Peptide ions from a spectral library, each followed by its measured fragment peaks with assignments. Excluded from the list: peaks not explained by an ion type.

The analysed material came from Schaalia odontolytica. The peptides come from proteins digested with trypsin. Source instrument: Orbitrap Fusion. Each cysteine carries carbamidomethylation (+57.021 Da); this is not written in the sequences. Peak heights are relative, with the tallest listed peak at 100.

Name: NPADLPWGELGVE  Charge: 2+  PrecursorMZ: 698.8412
```text
980.447;100 [b(9)]
1150.552;56 [b(11)]
511.249;38 [b(5)]
148.060;35 [y(1)]
398.166;23 [b(4)]
640.309;18 [internal-PWGELG]
470.200;18 [internal-PWGE]
794.377;17 [b(7)]
247.128;16 [y(2)]
963.417;13 [b(9)-NH3]
583.287;12 [internal-PWGEL]
851.402;12 [b(8)]
886.431;11 [y(8)]
494.221;10 [b(5)-NH3]
483.255;10 [a(5)]
608.302;9 [b(6)]
1093.531;8 [b(10)]
1133.539;8 [b(11)-H2O M+1]
1132.537;8 [b(11)-H2O]
270.181;7 [internal-LGV]
```
Conf.: 98%

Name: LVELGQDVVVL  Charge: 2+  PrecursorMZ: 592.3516
```text
854.461;100 [b(8)]
755.392;91 [b(7)]
953.533;55 [b(9)]
231.170;53 [y(2)]
185.165;29 [a(2)]
132.102;26 [y(1)]
342.203;21 [b(3)]
213.160;16 [b(2)]
836.456;16 [b(8)-H2O]
455.288;13 [b(4)]
837.435;12 [b(8)-NH3]
826.467;12 [a(8)]
314.170;12 [internal-DVV]
199.144;12 [internal-VV]
737.380;11 [b(7)-H2O]
171.150;11 [internal-VV-CO]
414.199;8 [internal-LGQD]
727.396;7 [a(7)]
711.407;6 [y(7)-H2O]
824.481;6 [y(8)-H2O]
```
Conf.: 99%

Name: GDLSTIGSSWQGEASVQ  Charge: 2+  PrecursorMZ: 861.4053
```text
147.076;100 [y(1)]
130.050;50 [y(1)-NH3]
246.144;34 [y(2)]
569.289;23 [b(6)-H2O]
286.139;23 [b(3)]
456.207;22 [b(5)-H2O]
229.117;20 [y(2)-NH3]
731.350;18 [b(8)]
373.170;16 [b(4)]
355.160;15 [b(4)-H2O]
590.279;14 [y(6)]
474.216;12 [b(5)]
718.334;11 [y(7)]
587.301;10 [b(6)]
1114.520;8 [b(11)-H2O]
```
Conf.: 99%